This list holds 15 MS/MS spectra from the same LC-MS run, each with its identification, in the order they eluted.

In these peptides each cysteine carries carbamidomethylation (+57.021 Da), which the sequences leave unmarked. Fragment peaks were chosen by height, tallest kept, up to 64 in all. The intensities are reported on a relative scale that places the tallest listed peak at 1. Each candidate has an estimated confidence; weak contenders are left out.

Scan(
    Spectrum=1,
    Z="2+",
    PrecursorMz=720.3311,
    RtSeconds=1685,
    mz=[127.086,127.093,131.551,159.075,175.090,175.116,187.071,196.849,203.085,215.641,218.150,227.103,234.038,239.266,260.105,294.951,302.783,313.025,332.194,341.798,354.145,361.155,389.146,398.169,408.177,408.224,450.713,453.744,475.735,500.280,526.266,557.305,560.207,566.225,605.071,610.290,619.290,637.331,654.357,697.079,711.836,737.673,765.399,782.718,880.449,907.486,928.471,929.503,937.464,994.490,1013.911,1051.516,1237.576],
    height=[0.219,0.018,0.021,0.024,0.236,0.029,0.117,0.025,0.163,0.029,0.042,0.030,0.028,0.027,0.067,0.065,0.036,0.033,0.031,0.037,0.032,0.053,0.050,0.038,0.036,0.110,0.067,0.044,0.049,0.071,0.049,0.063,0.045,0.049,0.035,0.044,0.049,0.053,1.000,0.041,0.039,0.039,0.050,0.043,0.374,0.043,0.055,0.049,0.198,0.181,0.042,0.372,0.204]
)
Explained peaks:
int GE-CO	159.075
a2	175.090
int GE	187.071
b2	203.085
y2	218.150
int PE	227.103
b3	260.105
y3	332.194
a4	361.155
b4	389.146
y5	500.280
y12²⁺	526.266
y6	557.305
b7	560.207
y14-H2O²⁺	610.290
y14²⁺	619.290
y7-NH3	637.331
y7	654.357
y9	880.449
y10	937.464
y11	994.490
y12	1051.516
y14	1237.576
Rank 1: AMGEGGGPEPGPANAK (confidence 99%)
Bonds covered: 11 of 15 | Protein match: Amyloid beta precursor protein binding family B member 1 (APBB1, O00213) | Precursor neutral mass: 1438.648 Da

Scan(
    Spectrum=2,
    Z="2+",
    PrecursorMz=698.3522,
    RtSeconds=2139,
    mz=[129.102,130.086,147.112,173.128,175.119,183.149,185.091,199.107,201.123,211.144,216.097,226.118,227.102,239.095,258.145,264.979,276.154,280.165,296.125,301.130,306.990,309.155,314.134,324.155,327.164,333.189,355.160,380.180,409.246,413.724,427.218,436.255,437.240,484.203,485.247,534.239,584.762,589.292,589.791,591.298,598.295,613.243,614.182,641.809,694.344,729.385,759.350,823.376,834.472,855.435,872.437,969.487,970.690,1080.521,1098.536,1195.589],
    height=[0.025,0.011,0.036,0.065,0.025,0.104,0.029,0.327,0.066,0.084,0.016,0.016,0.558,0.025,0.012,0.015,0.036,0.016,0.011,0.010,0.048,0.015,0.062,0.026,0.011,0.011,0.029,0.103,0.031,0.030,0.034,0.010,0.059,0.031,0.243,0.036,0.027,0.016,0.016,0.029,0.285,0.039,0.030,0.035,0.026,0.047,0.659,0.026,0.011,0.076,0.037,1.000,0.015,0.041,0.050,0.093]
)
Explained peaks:
y1-H2O	129.102
y1-NH3	130.086
y1	147.112
a2	173.128
int PL-CO	183.149
int SP	185.091
int PE-CO	199.107
b2	201.123
int PL	211.144
int PQ	226.118
int PE	227.102
y2-H2O	258.145
y2	276.154
b3-H2O	280.165
int SPE-H2O	296.125
int SPE	314.134
int PEP	324.155
int PQE	355.160
y6²⁺	380.180
b4	427.218
int PLPQ	436.255
int PEPL	437.240
int PQEE	484.203
y8²⁺	485.247
y4	534.239
y10-H2O²⁺	589.292
y10-H2O²⁺ iso1	589.791
y10²⁺	598.295
int PQEEE	613.243
y11²⁺	641.809
int PLPQEE	694.344
y6	759.350
y7	872.437
y8	969.487
y9-H2O	1080.521
y9	1098.536
y10	1195.589
Rank 1: LSPEPLPQEEEK (confidence 99%)
Bonds covered: 9 of 11 | Protein match: Amyloid beta precursor protein binding family B member 1 (APBB1, O00213) | Precursor neutral mass: 1394.690 Da

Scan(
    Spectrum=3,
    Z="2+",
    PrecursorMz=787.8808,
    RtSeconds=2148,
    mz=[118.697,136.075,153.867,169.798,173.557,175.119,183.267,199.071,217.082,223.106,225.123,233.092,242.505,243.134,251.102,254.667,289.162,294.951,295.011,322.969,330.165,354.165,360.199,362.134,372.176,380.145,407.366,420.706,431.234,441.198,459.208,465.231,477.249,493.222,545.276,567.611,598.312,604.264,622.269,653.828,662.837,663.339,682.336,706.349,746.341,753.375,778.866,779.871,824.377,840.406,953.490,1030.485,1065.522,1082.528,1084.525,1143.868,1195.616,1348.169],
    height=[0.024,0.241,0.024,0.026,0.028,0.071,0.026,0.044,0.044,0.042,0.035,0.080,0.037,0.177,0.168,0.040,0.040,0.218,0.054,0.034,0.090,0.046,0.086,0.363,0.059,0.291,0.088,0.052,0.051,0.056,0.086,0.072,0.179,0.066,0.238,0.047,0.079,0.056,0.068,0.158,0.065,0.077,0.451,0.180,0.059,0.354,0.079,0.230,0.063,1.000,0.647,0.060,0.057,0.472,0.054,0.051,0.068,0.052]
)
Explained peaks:
imm(Y)	136.075
y1	175.119
int SE-H2O	199.071
int SE	217.082
a2	223.106
int EL-H2O	225.123
b2-H2O	233.092
int EL	243.134
b2	251.102
y2	289.162
int SEL	330.165
int ELE-H2O	354.165
y3	360.199
b3-H2O	362.134
int ELE	372.176
b3	380.145
y8²⁺	420.706
y4	431.234
int SELE	459.208
y9²⁺	477.249
y5	545.276
y11²⁺	598.312
b5-H2O	604.264
b5	622.269
y12-H2O²⁺	653.828
y12²⁺	662.837
y12²⁺ iso1	663.339
y6	682.336
y13²⁺	706.349
y7	753.375
y8	840.406
y9	953.490
b9	1030.485
y10	1082.528
y11	1195.616
Rank 1: YSELELSAHNAANR (confidence 99%)
Bonds covered: 13 of 13 | Protein match: Amyloid beta precursor protein binding family B member 1 (APBB1, O00213) | Precursor neutral mass: 1573.747 Da

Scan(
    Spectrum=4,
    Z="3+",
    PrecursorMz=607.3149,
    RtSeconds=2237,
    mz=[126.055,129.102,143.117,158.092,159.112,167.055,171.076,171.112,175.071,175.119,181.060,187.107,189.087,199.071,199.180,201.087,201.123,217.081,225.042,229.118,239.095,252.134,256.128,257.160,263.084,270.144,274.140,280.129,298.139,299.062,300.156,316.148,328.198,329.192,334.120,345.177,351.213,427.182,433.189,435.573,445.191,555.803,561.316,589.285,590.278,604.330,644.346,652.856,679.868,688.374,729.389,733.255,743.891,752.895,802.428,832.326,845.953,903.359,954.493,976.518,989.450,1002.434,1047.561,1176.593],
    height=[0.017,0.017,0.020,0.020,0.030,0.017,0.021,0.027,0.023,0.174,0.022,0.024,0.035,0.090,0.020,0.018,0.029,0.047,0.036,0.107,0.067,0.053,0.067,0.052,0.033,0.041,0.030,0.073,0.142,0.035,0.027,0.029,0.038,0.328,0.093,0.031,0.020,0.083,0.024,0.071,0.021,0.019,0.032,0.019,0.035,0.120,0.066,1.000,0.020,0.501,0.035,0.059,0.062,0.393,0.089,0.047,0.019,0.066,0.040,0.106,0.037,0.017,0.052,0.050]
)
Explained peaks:
y1-NH3	158.092
int SV-CO	159.112
y1	175.119
int SV	187.107
a2	189.087
b2-H2O	199.071
int EA	201.087
int VE-CO	201.123
b2	217.081
int VE	229.118
b3-H2O	298.139
int VEA	300.156
b3	316.148
y3	329.192
int PPR	351.213
b4-H2O	427.182
b4	445.191
y10²⁺	555.803
y11²⁺	604.330
y12-NH3²⁺	644.346
y12²⁺	652.856
y13²⁺	688.374
y7	729.389
y14-H2O²⁺	743.891
y14²⁺	752.895
y15²⁺	802.428
y9	954.493
Rank 1: ESVEAPPRPQALTDGPR (confidence 99%)
Bonds covered: 10 of 16 | Protein match: Amyloid beta precursor protein binding family B member 1 (APBB1, O00213) | Precursor neutral mass: 1818.923 Da

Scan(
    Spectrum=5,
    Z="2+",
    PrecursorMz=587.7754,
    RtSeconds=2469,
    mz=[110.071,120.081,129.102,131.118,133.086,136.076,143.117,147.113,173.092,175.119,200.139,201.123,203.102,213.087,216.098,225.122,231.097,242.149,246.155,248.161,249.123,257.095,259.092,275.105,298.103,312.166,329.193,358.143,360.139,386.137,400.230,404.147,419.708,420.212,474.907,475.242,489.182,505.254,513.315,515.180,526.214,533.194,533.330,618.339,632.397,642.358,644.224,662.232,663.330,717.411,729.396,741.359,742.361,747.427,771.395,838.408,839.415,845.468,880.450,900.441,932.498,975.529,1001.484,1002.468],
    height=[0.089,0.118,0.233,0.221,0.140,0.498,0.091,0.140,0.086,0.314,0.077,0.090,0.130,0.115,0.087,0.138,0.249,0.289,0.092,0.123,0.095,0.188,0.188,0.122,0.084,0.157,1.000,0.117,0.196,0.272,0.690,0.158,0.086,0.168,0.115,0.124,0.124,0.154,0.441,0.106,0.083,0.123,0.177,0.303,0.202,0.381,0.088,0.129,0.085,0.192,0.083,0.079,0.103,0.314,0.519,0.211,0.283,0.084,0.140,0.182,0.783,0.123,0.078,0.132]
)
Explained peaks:
y1	175.119
b2-H2O	257.095
b2	275.105
y3-NH3	312.166
y3	329.193
int TEE	360.139
b3-H2O	386.137
y4	400.230
b3	404.147
int TEEE	489.182
y5	513.315
b4-H2O	515.180
b4	533.194
y6	642.358
b5-H2O	644.224
b5	662.232
y7	771.395
y8	900.441
y9	1001.484
Rank 1: [+42.0106]-MTEEELAPGR (confidence 99%)
Bonds covered: 8 of 9 | Protein match: Amyloid beta precursor protein binding family B member 1 (APBB1, O00213) | Precursor neutral mass: 1173.536 Da

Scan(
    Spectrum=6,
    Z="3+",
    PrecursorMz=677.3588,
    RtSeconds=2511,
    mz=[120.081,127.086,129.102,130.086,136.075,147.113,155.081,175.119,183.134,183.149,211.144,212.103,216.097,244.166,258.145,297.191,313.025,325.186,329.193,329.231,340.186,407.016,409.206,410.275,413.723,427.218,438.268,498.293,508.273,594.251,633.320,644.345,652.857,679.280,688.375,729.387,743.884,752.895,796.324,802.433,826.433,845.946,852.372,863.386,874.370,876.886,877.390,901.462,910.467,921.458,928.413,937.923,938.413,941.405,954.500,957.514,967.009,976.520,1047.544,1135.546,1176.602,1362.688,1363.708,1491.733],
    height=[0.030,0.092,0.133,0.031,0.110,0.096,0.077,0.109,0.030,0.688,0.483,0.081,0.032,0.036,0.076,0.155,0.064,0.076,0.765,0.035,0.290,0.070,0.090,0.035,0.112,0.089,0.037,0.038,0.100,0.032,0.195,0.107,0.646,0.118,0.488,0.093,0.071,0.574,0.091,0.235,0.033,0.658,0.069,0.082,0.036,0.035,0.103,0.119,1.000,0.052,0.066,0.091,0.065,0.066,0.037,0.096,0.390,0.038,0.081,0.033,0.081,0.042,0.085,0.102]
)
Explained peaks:
int GP-CO	127.086
int GP	155.081
y1	175.119
a2	183.149
b2	211.144
y3	329.193
b3	340.186
b4-H2O	409.206
b4	427.218
b5-H2O	508.273
y12-NH3²⁺	644.345
y12²⁺	652.857
y13²⁺	688.375
y7	729.387
y14-H2O²⁺	743.884
y14²⁺	752.895
y15²⁺	802.433
y16²⁺	845.946
y17-H2O²⁺	901.462
y17²⁺	910.467
y9	954.500
y18²⁺	967.009
Rank 1: PLESVEAPPRPQALTDGPR (confidence 98%)
Bonds covered: 11 of 18 | Protein match: Amyloid beta precursor protein binding family B member 1 (APBB1, O00213) | Precursor neutral mass: 2029.055 Da

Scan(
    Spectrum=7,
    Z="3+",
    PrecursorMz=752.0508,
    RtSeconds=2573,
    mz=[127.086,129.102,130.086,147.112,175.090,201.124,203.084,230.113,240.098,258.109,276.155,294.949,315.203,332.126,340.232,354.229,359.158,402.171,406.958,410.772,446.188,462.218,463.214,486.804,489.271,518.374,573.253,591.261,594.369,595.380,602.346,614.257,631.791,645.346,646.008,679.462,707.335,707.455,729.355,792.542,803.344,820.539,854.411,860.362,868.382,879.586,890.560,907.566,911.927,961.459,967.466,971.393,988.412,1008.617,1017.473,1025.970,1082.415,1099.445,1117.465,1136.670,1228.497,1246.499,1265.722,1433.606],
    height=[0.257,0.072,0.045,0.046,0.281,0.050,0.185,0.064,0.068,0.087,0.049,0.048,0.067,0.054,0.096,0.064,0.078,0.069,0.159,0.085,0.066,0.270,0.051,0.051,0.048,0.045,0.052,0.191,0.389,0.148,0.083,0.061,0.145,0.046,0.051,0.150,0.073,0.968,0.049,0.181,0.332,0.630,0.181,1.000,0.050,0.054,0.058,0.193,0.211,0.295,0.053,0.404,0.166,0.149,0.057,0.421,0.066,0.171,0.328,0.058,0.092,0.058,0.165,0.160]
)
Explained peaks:
b2-NH3²⁺	127.086
y1-H2O	129.102
y1-NH3	130.086
y1	147.112
int IS	201.124
int TQ	230.113
int QE-H2O	240.098
int QE	258.109
y2	276.155
b7²⁺	354.229
int TQE	359.158
y7²⁺	402.171
b8²⁺	410.772
int STQE	446.188
y4	462.218
y5-H2O	573.253
y5	591.261
b6	594.369
y11-H2O²⁺	614.257
a7	679.462
b7	707.455
a8	792.542
y7	803.344
b8	820.539
y8	860.362
b9	907.566
y9-NH3	971.393
y9	988.412
b10	1008.617
y10-H2O	1099.445
y10	1117.465
b11	1136.670
y11-NH3	1228.497
b12	1265.722
y13	1433.606
Rank 1: LRGPGLIISTQEQGPDEGEEK selected as M+1 (confidence 90%)
Bonds covered: 13 of 20 | Protein match: Amyloid beta precursor protein binding family B member 1 (APBB1, O00213) | Precursor neutral mass: 2253.131 Da (M+1 peak)

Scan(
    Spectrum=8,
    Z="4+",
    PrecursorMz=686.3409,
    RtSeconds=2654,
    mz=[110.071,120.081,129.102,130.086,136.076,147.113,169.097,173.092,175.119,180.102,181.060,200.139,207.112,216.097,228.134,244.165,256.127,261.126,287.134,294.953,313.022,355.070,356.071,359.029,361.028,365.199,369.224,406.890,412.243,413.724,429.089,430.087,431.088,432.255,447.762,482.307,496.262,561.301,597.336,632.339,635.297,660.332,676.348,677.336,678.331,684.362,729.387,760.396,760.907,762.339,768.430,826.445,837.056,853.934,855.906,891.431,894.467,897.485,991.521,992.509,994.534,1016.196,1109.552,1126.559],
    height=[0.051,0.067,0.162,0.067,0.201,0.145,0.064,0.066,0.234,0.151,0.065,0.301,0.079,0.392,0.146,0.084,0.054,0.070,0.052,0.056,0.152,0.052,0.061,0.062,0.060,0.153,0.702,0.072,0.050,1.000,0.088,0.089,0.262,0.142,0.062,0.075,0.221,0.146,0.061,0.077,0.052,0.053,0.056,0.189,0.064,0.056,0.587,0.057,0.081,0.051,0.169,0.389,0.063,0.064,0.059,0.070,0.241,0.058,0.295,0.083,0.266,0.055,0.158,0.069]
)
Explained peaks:
y1	175.119
int SQA	287.134
y7²⁺	365.199
y8²⁺	413.724
y4	432.255
y5	561.301
y6	632.339
b11-H2O²⁺	635.297
y7	729.387
y8	826.445
y9	897.485
y10	994.534
Rank 1: [+42.0106]-QKCLDARSQASTSCLPAPPAESVAR (confidence 90%)
Bonds covered: 8 of 24 | Protein match: Amyloid beta precursor protein binding family B member 1 (APBB1, O00213) | Precursor neutral mass: 2741.334 Da

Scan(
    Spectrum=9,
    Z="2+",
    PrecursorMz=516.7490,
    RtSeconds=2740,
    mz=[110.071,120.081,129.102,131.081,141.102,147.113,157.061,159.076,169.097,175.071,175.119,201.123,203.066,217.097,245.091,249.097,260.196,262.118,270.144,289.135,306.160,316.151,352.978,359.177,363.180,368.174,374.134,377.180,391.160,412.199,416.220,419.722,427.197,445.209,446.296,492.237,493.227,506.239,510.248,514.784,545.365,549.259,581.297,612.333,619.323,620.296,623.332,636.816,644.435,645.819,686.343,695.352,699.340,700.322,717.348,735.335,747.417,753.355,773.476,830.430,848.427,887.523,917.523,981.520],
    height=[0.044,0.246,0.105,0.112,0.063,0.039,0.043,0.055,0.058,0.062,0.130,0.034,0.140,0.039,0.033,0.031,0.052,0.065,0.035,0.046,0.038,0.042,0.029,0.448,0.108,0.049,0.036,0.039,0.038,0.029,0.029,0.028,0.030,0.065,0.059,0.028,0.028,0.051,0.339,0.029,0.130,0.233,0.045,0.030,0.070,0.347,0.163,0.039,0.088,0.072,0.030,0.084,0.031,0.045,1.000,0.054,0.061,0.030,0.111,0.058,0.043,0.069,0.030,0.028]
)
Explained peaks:
int PA-CO	141.102
int PA	169.097
a2	175.071
y1	175.119
b2	203.066
y2-NH3	289.135
y2	306.160
b3	316.151
y6²⁺	359.177
int PAGW	412.199
y3	492.237
y4	549.259
y5	620.296
y6-NH3	700.322
y6	717.348
y7	830.430
Rank 1: SDLPAGWMR (confidence 99%)
Bonds covered: 7 of 8 | Protein match: Amyloid beta precursor protein binding family B member 1 (APBB1, O00213) | Precursor neutral mass: 1031.483 Da

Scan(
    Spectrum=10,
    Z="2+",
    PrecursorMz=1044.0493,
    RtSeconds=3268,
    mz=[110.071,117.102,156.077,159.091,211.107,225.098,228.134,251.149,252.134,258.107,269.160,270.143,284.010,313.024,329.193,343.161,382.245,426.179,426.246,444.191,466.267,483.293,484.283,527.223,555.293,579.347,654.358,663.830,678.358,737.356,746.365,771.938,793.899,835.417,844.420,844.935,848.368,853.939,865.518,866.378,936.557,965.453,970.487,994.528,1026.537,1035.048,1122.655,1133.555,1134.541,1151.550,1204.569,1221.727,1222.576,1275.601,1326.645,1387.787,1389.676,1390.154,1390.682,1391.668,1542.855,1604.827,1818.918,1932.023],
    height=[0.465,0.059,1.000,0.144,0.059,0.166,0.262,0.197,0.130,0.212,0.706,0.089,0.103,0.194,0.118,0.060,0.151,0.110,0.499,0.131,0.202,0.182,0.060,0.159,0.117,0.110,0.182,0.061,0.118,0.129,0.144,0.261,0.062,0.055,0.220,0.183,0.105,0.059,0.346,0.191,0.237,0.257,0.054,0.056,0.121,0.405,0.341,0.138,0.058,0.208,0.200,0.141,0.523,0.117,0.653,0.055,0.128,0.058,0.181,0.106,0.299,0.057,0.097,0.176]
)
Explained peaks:
imm(H)	110.071
y1	156.077
imm(W)	159.091
int SH	225.098
y2-H2O	251.149
int PAT-H2O	252.134
b2	258.107
y2	269.160
int PAT	270.143
y3	382.245
b3-H2O	426.179
b3	444.191
y4	483.293
b4-H2O	527.223
b14-H2O²⁺	737.356
b14²⁺	746.365
y15²⁺	771.938
b15-H2O²⁺	793.899
b16-H2O²⁺	844.420
b7-H2O	848.368
y8	865.518
b7	866.378
y9	936.557
b8	965.453
precursor-H2O²⁺	1035.048
y11	1122.655
b10-H2O	1133.555
b10-NH3	1134.541
b10	1151.550
b11-H2O	1204.569
y12	1221.727
b11	1222.576
b13	1390.682
y15	1542.855
b15	1604.827
b17	1818.918
b18	1932.023
Rank 1: EQWTPSHVSVAPATLTILH (confidence 99%)
Bonds covered: 13 of 18 | Protein match: Amyloid beta precursor protein binding family B member 1 (APBB1, O00213) | Precursor neutral mass: 2086.084 Da

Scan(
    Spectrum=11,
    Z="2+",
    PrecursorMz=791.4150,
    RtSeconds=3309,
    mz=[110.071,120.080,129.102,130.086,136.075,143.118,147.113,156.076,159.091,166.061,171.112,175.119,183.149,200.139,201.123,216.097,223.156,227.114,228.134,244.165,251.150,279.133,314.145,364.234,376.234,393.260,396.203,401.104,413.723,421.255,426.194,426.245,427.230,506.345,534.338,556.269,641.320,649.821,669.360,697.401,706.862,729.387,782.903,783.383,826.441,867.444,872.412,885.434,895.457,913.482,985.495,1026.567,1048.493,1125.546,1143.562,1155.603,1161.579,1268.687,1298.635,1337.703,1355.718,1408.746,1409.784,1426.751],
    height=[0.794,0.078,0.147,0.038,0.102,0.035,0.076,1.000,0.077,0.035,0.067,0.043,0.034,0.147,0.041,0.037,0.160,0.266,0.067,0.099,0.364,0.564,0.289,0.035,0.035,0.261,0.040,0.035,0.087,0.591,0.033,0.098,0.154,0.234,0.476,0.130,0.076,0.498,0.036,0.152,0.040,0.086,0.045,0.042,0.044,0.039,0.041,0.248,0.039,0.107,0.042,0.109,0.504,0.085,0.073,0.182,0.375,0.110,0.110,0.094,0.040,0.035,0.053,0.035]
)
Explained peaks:
imm(H)	110.071
imm(Y)	136.075
a2	143.118
y1	156.076
b2	171.112
int LS	201.123
int IH-CO	223.156
y2	227.114
int IH	251.150
y3	314.145
int LIH	364.234
a4	393.260
b4	421.255
y4	427.230
a5	506.345
b5	534.338
y5	556.269
y11²⁺	649.821
y6	669.360
b6	697.401
precursor-NH3²⁺	782.903
y8	885.434
b8	913.482
b9	1026.567
y9	1048.493
y10-H2O	1143.562
b10	1155.603
y10	1161.579
b11	1268.687
y11	1298.635
b12-H2O	1337.703
b12	1355.718
b13-H2O	1408.746
b13	1426.751
Rank 1: GLIHLYSELELSAH (confidence 99%)
Bonds covered: 11 of 13 | Protein match: Amyloid beta precursor protein binding family B member 1 (APBB1, O00213) | Precursor neutral mass: 1580.815 Da

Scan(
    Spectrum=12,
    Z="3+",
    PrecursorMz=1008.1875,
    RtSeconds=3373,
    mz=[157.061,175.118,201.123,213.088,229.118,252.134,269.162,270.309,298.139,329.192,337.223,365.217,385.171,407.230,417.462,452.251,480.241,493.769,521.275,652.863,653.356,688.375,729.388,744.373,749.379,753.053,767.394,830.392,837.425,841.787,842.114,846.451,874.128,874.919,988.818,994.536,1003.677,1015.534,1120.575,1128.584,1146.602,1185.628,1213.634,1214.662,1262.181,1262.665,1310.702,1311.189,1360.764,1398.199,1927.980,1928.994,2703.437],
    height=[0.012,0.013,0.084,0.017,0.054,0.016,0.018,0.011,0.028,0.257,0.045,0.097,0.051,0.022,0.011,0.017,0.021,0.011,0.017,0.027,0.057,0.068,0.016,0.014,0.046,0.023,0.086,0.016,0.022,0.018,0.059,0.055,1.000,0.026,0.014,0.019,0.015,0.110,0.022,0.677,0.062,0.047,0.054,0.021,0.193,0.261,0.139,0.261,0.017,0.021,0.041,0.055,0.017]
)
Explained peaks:
y1	175.118
a2	201.123
b2	229.118
int PPG	252.134
b3-H2O	298.139
y3	329.192
int PPGL	365.217
b4-H2O	385.171
y12²⁺	652.863
y13²⁺	688.375
y7	729.388
b8-H2O	749.379
b8	767.394
y16-NH3²⁺	837.425
y19²⁺	1015.534
y21²⁺	1128.584
b12-H2O	1185.628
y23²⁺	1213.634
y25²⁺	1310.702
Rank 1: DLSSPPGLPEPLESVEAPPRPQALTDGPR (confidence 90%)
Bonds covered: 10 of 28 | Protein match: Amyloid beta precursor protein binding family B member 1 (APBB1, O00213) | Precursor neutral mass: 3021.541 Da

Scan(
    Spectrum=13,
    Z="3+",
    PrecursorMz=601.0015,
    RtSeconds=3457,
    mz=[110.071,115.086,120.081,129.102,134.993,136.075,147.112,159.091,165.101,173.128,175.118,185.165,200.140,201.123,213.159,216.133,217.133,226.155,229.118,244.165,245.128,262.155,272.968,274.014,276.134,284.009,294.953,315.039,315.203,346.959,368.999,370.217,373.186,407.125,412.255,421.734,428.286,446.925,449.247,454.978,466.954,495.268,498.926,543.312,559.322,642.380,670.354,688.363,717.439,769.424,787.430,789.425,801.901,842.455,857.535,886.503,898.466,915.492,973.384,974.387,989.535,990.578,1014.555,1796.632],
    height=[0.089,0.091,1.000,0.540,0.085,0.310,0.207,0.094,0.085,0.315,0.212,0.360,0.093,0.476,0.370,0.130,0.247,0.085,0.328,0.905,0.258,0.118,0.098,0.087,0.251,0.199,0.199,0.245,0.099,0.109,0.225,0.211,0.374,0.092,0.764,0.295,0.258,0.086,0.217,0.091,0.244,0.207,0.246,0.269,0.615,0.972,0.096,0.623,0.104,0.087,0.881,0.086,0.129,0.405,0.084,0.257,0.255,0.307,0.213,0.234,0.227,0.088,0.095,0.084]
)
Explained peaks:
imm(F)	120.081
y1-H2O	129.102
y1	147.112
int LV-CO	185.165
int VE-CO	201.123
int LV	213.159
b2	216.133
int PF-CO	217.133
y2-H2O	226.155
int VE	229.118
y2	244.165
int PF	245.128
int FQ	276.134
y3	315.203
b7²⁺	370.217
int PFQ	373.186
y4	412.255
b4	428.286
y8-H2O²⁺	449.247
b5	543.312
y5	559.322
b6	642.380
y6-H2O	670.354
y6	688.363
y7-H2O	769.424
y7	787.430
b8	886.503
y8-NH3	898.466
y8	915.492
b9	1014.555
Rank 1: SKLVDVPFQVEFPAPK (confidence 99%)
Bonds covered: 13 of 15 | Protein match: Amyloid beta precursor protein binding family B member 1 (APBB1, O00213) | Precursor neutral mass: 1799.983 Da

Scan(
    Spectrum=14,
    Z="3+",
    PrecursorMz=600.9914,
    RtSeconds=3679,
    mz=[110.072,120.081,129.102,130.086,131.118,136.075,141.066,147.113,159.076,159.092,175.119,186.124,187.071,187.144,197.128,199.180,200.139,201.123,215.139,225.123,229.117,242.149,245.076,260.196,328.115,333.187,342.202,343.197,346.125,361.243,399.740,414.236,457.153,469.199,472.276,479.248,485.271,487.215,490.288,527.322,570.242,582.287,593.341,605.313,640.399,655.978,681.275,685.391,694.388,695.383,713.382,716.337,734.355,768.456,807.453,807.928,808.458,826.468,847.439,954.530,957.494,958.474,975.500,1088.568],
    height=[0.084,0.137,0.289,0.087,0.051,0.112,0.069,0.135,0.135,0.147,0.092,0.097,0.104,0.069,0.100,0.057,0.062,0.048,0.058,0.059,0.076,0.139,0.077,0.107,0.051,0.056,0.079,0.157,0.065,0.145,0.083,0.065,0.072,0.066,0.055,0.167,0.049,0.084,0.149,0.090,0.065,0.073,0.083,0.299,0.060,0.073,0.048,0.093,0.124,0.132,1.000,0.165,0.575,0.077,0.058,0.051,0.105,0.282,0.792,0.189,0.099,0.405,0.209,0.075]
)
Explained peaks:
y1-H2O	129.102
y1-NH3	130.086
y1	147.113
a2	159.076
int GK	186.124
b2	187.071
int TL-CO	187.144
int TL-H2O	197.128
int DL-CO	201.123
int TL	215.139
int DL	229.117
int LQ	242.149
int ED	245.076
y2	260.196
int DET-H2O	328.115
int DLL	342.202
int DET	346.125
y3	361.243
int GKDL	414.236
b5-H2O	469.199
y4-H2O	472.276
y8-H2O²⁺	479.248
b5	487.215
y4	490.288
b6-H2O	582.287
y5	605.313
a7	685.391
b7	713.382
y6	734.355
b8-H2O	808.458
b8	826.468
y7	847.439
b9	954.530
y8-H2O	957.494
y8-NH3	958.474
y8	975.500
Rank 1: GEGKDLLLQLEDETLK (confidence 99%)
Bonds covered: 11 of 15 | Protein match: Amyloid beta precursor protein binding family B member 1 (APBB1, O00213) | Precursor neutral mass: 1799.952 Da

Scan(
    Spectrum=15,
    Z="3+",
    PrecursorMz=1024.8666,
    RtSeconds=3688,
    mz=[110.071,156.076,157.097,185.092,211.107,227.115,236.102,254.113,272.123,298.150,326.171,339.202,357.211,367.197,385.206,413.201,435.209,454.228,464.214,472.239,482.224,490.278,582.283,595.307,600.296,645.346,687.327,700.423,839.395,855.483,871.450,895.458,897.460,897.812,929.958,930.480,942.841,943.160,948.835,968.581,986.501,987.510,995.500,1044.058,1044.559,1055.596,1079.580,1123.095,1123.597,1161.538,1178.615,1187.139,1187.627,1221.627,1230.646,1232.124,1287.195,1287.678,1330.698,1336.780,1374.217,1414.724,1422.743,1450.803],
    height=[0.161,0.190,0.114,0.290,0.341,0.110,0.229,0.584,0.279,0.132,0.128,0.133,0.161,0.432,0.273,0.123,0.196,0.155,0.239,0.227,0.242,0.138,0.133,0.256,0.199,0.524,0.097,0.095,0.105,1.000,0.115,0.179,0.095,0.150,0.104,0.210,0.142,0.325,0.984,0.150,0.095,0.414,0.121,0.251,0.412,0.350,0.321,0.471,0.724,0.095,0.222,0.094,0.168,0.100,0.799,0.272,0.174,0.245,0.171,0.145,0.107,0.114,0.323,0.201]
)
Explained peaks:
imm(H)	110.071
y1	156.076
int PS-CO	157.097
int PS	185.092
b2-H2O	211.107
y2	227.115
int PSS-H2O	254.113
int PSS	272.123
y3	298.150
b3	326.171
int GPAL	339.202
a4	385.206
b4	413.201
y4	435.209
int PSSLS	472.239
b5-H2O	482.224
int PLHAA	490.278
b6-H2O	595.307
int PSSLSQ	600.296
y6	645.346
y8	855.483
y19²⁺	930.480
y29³⁺	948.835
y9	968.581
y20²⁺	987.510
y21²⁺	1044.058
y21²⁺ iso1	1044.559
y10	1055.596
y22²⁺	1079.580
y23²⁺	1123.095
y23²⁺ iso1	1123.597
y24-NH3²⁺	1178.615
y24²⁺	1187.139
y25-H2O²⁺	1221.627
y25²⁺	1230.646
y26²⁺	1287.195
y27²⁺	1330.698
y13	1336.780
y28²⁺	1374.217
b29-H2O²⁺	1414.724
y29²⁺	1422.743
y15	1450.803
Rank 1: [+42.0106]-SVPSSLSQSAINANSHGGPALSLPLPLHAAH (confidence 99%)
Bonds covered: 21 of 30 | Protein match: Amyloid beta precursor protein binding family B member 1 (APBB1, O00213) | Precursor neutral mass: 3071.578 Da

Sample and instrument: Derived from Homo sapiens. The data were collected using HCD fragmentation.